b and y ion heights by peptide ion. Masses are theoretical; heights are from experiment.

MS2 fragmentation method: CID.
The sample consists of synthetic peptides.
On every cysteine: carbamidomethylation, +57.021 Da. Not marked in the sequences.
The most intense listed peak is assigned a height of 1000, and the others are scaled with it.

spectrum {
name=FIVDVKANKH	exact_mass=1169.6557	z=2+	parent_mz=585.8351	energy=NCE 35
mz	Relative	Ion
261.160	180	b2
284.172	20	y2
299.177	10	y5 2+
348.711	70	y6 2+
360.228	40	b3
387.231	10	b7 2+
398.215	30	y3
406.225	40	y7 2+
455.759	510	y8 2+
469.252	170	y4
475.255	180	b4
508.300	20	b9 2+
512.301	100	y9 2+
574.324	100	b5
597.347	120	y5
696.415	210	y6
702.419	50	b6
773.456	130	b7
811.442	220	y7
887.499	120	b8
910.510	300	y8
1015.594	1000	b9
}

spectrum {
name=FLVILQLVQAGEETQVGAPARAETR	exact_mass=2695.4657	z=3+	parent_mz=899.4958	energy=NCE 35
mz	Relative	Ion
261.160	40	b2
276.167	20	y2
360.228	100	b3
400.722	70	y7 2+
405.209	20	y3
436.241	20	y8 2+
464.752	60	y9 2+
473.312	110	b4
514.286	50	y10 2+
578.315	20	y11 2+
586.396	100	b5
628.839	30	y12 2+
693.360	60	y13 2+
703.385	10	y6
714.455	100	b6
757.882	120	y14 2+
786.392	850	y15 2+
800.437	30	y7
821.911	560	y16 2+
827.539	220	b7
871.474	70	y8
885.940	500	y17 2+
926.607	120	b8
928.496	20	y9
935.474	980	y18 2+
992.016	580	y19 2+
1027.564	20	y10
1054.666	90	b9
1056.046	1000	y20 2+
1111.121	10	b21 2+
1112.588	830	y21 2+
1125.703	150	b10
1169.130	540	y22 2+
1182.724	20	b11
1211.160	30	b23 2+
1218.664	430	y23 2+
1275.206	30	y24 2+
}

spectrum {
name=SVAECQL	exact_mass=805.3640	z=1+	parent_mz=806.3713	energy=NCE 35
mz	Relative	Ion
258.145	60	b3
260.160	50	y2
387.187	100	b4
420.191	650	y3
547.218	490	b5
549.234	180	y4
620.271	1000	y5
675.277	930	b6
}

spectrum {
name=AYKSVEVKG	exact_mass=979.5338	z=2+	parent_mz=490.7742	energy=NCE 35
mz	Relative	Ion
204.134	230	y2
235.108	110	b2
303.203	760	y3
339.676	20	b6 2+
363.203	80	b3
373.724	800	y7 2+
389.211	70	b7 2+
432.245	160	y4
450.235	130	b4
453.258	780	b8 2+
455.256	370	y8 2+
531.314	250	y5
549.303	110	b5
618.346	1000	y6
678.346	740	b6
746.441	570	y7
777.414	860	b7
}

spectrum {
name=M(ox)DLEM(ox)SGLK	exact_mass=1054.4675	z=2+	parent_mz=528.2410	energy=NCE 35
mz	Relative	Ion
260.197	35	y2
263.070	386	b2
317.218	88	y3
376.154	544	b3
397.210	88	y7 2+
404.250	211	y4
505.196	140	b4
551.286	368	y5
652.232	53	b5
680.328	1000	y6
739.264	35	b6
793.412	649	y7
796.285	35	b7
908.439	123	y8
909.369	158	b8
}

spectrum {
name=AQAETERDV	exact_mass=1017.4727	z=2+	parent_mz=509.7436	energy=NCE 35
mz	Relative	Ion
200.103	250	b2
233.113	30	y2
271.140	110	b3
389.214	70	y3
393.691	10	b7 2+
400.183	100	b4
451.204	260	b8 2+
474.225	70	y8 2+
501.230	420	b5
518.257	90	y4
619.305	240	y5
630.273	30	b6
748.347	280	y6
786.374	80	b7
819.384	1000	y7
901.401	30	b8
}

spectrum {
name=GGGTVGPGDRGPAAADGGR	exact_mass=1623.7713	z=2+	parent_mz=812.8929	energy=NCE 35
mz	Relative	Ion
289.162	600	y3
372.188	20	b5
404.189	20	y4
429.209	10	b6
456.220	20	b11 2+
464.241	280	y10 2+
475.226	20	y5
504.746	20	b12 2+
546.263	40	y6
598.792	50	y13 2+
617.300	20	y7
627.303	50	y14 2+
676.837	30	y15 2+
697.326	70	b17 2+
698.310	120	b9
714.353	80	y8
725.837	20	b18 2+
727.361	20	y16 2+
755.871	50	y17 2+
771.374	210	y9
784.382	20	y18 2+
854.411	90	b10
911.433	60	b11
927.476	130	y10
1008.486	10	b12
1079.523	40	b13
1150.560	50	b14
1221.597	50	b15
1336.624	1000	b16
1450.667	30	b18
}